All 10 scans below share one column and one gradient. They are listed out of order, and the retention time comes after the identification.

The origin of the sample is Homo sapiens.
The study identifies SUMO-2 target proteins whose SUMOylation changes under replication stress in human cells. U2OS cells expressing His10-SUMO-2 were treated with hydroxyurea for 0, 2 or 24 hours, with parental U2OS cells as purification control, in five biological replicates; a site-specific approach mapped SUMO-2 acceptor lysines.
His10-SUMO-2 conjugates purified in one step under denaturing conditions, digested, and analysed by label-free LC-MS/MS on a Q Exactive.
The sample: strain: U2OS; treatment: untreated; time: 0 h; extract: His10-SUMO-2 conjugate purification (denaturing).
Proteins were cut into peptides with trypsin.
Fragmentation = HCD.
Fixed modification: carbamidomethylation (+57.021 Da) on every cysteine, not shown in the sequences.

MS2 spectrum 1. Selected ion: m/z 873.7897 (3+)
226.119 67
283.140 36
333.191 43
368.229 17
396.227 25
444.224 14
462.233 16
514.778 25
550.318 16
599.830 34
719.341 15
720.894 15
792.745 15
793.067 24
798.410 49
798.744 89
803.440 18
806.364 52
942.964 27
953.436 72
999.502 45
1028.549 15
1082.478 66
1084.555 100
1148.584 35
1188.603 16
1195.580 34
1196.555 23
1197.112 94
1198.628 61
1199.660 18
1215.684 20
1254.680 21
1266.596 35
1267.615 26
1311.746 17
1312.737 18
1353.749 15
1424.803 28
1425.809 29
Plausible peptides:
1) (+42.01)-ALPQGLLTFRDVAIEFSQEEWK | firm, 99%
Labelled peaks: 1084.56 y18(2+); 1197.11 y20(2+); 798.74 y20(3+)+i; 953.44 y7; 226.12 int PQ; 1082.48 y8; 806.36 y6; 798.41 y20(3+); 999.50 y16(2+); 333.19 y2; 283.14 int PQG; 1148.58 y19(2+); 1266.60 y10; 1195.58 y9; 1425.81 b13+i; 1424.80 b13; 942.96 y15(2+); 396.23 int LPQG; 1254.68 b11; 1188.60 y20-NH3(2+); 462.23 y3; 719.34 y5; 1353.75 b12; 444.22 y3-H2O
tR = 102.3 min

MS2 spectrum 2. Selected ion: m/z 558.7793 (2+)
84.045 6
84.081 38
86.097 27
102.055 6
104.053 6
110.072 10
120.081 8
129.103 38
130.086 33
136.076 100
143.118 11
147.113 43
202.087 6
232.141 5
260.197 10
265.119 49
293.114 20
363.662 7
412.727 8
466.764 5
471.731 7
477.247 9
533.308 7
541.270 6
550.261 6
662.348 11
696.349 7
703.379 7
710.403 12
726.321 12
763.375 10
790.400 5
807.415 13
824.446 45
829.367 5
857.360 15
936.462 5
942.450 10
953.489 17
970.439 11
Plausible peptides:
1) YENYRMIK | firm, 99%
Labelled peaks: 136.08 Imm-Y; 265.12 a2; 824.45 y6; 147.11 y1; 84.08 Imm-K-NH3; 129.10 y1-H2O; 130.09 y1-NH3; 86.10 Imm-L/I; 293.11 b2; 953.49 y7; 857.36 b6; 807.42 y6-NH3; 726.32 b5; 710.40 y5; 970.44 b7; 942.45 a7; 260.20 y2; 477.25 y7(2+); 412.73 y6(2+); 363.66 b5(2+); 550.26 parent-NH3(2+); 84.05 Imm-E-H2O; 104.05 Imm-M; 102.06 Imm-E; 829.37 a6; 936.46 y7-NH3
tR = 29.1 min

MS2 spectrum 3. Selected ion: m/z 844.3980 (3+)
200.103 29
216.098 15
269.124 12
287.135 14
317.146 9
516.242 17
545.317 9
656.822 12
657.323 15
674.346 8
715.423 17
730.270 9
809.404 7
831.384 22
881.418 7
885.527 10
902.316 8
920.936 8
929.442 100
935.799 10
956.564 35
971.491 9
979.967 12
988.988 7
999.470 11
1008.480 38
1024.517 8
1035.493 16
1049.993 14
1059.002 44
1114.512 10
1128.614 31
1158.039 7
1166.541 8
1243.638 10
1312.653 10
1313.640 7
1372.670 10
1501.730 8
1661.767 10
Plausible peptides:
1) (+43.01)-GVSQTGTPVCEEDGDAGLGIRQGGK | firm, 99%
Labelled peaks: 929.44 y18(2+); 1059.00 y21(2+); 1008.48 y20(2+); 956.56 y10; 1128.61 y12; 200.10 b2; 831.38 y16(2+); 715.42 y7; 516.24 b5; 216.10 int SQ; 287.14 b3; 1049.99 y21-H2O(2+); 269.12 b3-H2O; 979.97 y19(2+); 999.47 y20-H2O(2+); 1243.64 y13; 885.53 y9; 1114.51 y22-NH3(2+); 1661.77 y16; 1372.67 y14; 730.27 int PVCEED; 317.15 int SQT; 545.32 y5; 920.94 y18-NH3(2+); 1501.73 y15; 1166.54 y23(2+); 1158.04 y23-NH3(2+)
tR = 48.9 min

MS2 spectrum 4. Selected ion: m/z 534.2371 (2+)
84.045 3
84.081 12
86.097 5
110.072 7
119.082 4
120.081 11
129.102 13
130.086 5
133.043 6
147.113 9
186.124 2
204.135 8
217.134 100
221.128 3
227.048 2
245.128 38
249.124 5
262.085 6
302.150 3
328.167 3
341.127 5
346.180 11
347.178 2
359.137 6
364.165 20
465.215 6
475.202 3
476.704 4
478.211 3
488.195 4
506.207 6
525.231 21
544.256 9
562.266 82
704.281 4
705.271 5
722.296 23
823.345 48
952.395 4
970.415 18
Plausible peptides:
1) PFTCPTCGK | firm, 99%
Labelled peaks: 217.13 a2; 562.27 y5; 823.35 y7; 245.13 b2; 722.30 y6; 525.23 parent-H2O(2+); 364.17 y3; 970.42 y8; 129.10 y1-H2O; 84.08 Imm-K-NH3; 120.08 Imm-F; 346.18 b3; 544.26 y5-H2O; 147.11 y1; 204.14 y2; 506.21 b4; 262.09 int TC; 133.04 Imm-C(cam); 359.14 int TCP; 465.22 y4; 705.27 y6-NH3; 249.12 int FT; 341.13 int TCP-H2O; 130.09 y1-NH3; 476.70 y8-H2O(2+); 952.40 y8-H2O; 704.28 y6-H2O; 488.20 b4-H2O; 328.17 b3-H2O; 478.21 a4; 221.13 int FT-CO; 186.12 y2-H2O
tR = 26.0 min

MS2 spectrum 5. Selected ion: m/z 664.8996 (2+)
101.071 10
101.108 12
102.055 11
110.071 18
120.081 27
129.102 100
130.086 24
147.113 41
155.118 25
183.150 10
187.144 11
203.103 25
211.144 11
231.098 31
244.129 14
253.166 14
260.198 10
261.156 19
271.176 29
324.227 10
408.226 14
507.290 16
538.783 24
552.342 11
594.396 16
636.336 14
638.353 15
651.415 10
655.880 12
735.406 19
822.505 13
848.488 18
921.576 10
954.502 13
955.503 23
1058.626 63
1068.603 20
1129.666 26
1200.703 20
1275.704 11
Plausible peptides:
1) KAAPLIVEVFNK | firm, 99%
Labelled peaks: 129.10 y1-H2O; 1058.63 y9; 147.11 y1; 271.18 b3; 120.08 Imm-F; 1129.67 y10; 130.09 y1-NH3; 1200.70 y11; 261.16 y2; 735.41 y6; 848.49 y7; 594.40 b6; 507.29 y4; 244.13 y2-NH3; 253.17 b3-H2O; 408.23 y3; 636.34 y5; 822.51 b8; 101.11 a1; 102.06 Imm-E; 552.34 int PLIVE; 211.14 int PL; 324.23 int PLI; 183.15 int PL-CO; 921.58 b9
tR = 59.3 min

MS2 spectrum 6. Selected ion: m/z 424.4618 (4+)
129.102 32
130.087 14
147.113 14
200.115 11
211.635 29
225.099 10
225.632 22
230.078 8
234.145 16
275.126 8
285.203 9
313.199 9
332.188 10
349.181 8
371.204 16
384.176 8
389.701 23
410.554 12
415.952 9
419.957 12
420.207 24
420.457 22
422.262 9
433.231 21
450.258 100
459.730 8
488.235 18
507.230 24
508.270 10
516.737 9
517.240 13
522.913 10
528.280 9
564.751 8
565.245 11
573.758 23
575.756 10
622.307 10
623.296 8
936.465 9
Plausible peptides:
1) (+43.01)-RLHVNDASHNHHSK | firm, 99%
Labelled peaks: 450.26 b3; 129.10 y1-H2O; 420.21 parent-NH3(4+); 389.70 b6(2+); 573.76 y10(2+); 420.46 parent-NH3(4+)+i; 225.63 b3(2+); 433.23 b3-NH3; 234.15 y2; 371.20 y3; 130.09 y1-NH3; 147.11 y1; 419.96 parent-H2O(4+); 565.25 y10-NH3(2+); 200.12 b1; 622.31 y5; 332.19 b5(2+); 225.10 int SH; 936.47 b8; 313.20 b2; 422.26 a3; 285.20 a2; 516.74 y9(2+); 230.08 int ND; 275.13 int HH; 564.75 y10-H2O(2+); 459.73 b8-H2O(2+); 623.30 y11(2+)
tR = 7.9 min

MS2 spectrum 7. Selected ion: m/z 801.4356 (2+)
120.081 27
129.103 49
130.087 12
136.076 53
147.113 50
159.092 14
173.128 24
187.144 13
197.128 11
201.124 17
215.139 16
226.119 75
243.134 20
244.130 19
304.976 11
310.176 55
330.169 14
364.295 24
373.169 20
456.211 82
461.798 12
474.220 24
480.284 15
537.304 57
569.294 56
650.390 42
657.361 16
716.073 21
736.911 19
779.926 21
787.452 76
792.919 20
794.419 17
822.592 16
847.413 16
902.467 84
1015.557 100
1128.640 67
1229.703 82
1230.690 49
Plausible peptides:
1) (+43.01)-SLETLLDHLGGLYK | firm, 99%
Labelled peaks: 1015.56 y9; 902.47 y8; 1229.70 y11; 456.21 b4-H2O; 787.45 y7; 226.12 b2-H2O; 1128.64 y10; 537.30 y5; 569.29 b5-H2O; 310.18 y2; 136.08 Imm-Y; 147.11 y1; 129.10 y1-H2O; 650.39 y6; 474.22 b4; 373.17 b3; 243.13 int LE; 792.92 parent-NH3(2+); 244.13 b2; 215.14 int TL; 480.28 y4; 187.14 int TL-CO; 130.09 y1-NH3; 197.13 int TL-H2O
tR = 99.9 min

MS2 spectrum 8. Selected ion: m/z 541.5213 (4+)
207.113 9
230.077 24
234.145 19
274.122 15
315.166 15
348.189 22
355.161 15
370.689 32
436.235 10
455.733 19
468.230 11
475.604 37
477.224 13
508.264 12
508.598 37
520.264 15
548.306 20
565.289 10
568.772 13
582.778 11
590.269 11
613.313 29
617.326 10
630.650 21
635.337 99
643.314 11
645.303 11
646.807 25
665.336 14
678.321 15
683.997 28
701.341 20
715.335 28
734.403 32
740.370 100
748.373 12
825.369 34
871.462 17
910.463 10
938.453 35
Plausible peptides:
1) ICLEREHPEQHVSTVNSK | firm, 99%
Labelled peaks: 635.34 y6; 938.45 b7; 734.40 y7; 613.31 y11(2+); 715.34 b11(2+); 684.00 y17(3+); 646.81 b10(2+); 348.19 y3; 630.65 y16(3+); 548.31 y5; 234.15 y2; 871.46 y8; 355.16 int PEQ; 520.26 int REHP; 678.32 int PEQHVS; 315.17 int TVN; 274.12 b2; 477.22 b11(3+); 582.78 b9(2+); 617.33 y6-H2O; 910.46 a7; 436.24 y8(2+)
tR = 27.8 min

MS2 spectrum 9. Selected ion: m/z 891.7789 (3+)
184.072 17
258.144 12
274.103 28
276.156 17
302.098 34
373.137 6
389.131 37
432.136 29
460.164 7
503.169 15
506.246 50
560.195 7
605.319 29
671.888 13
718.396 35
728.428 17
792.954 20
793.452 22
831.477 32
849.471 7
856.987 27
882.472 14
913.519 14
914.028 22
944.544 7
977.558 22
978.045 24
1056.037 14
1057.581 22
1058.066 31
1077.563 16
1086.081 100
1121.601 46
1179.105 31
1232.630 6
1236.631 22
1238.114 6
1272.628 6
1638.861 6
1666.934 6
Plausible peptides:
1) (+43.01)-SADDAGCQLQELRNQLLLVTEEK | firm, 99%
Labelled peaks: 1086.08 y18(2+); 506.25 y4; 1121.60 y19(2+); 718.40 y6; 302.10 int ADD; 831.48 y7; 1179.11 y20(2+); 605.32 y5; 432.14 b4; 856.99 y14(2+); 793.45 y13(2+)+i; 1057.58 y17(2+); 1236.63 y21(2+); 914.03 y15(2+)+i; 977.56 y16(2+); 792.95 y13(2+); 728.43 y12(2+); 276.16 y2; 184.07 b2-H2O; 1077.56 y18-NH3(2+); 503.17 b5; 913.52 y15(2+); 671.89 y11(2+); 258.14 y2-H2O; 560.20 b6; 373.14 int ADDA
tR = 91.7 min

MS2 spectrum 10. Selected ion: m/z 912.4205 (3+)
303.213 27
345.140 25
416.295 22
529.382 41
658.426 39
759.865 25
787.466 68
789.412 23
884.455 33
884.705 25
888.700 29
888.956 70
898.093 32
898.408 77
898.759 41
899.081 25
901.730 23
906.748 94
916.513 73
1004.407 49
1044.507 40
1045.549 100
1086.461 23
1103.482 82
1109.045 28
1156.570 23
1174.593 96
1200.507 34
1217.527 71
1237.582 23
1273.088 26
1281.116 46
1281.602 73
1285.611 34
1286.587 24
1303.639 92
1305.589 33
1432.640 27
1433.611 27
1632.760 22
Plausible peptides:
1) (+43.01)-MSEQEAREVNSQEEEEEELLRK | firm, 99%
Labelled peaks: 1045.55 y8; 1174.59 y9; 906.75 parent-NH3(3+); 1303.64 y10; 1103.48 b9; 916.51 y7; 1217.53 b10; 787.47 y6; 1004.41 b8; 1281.12 y21(2+); 529.38 y4; 1044.51 y17(2+); 658.43 y5; 1200.51 b10-NH3; 1285.61 y10-H2O; 1109.05 y18(2+); 303.21 y2; 345.14 int SEQ; 759.87 y12(2+); 1286.59 y10-NH3; 1237.58 y20(2+); 1086.46 b9-NH3; 1156.57 y9-H2O; 1632.76 y13; 416.30 y3
tR = 59.3 min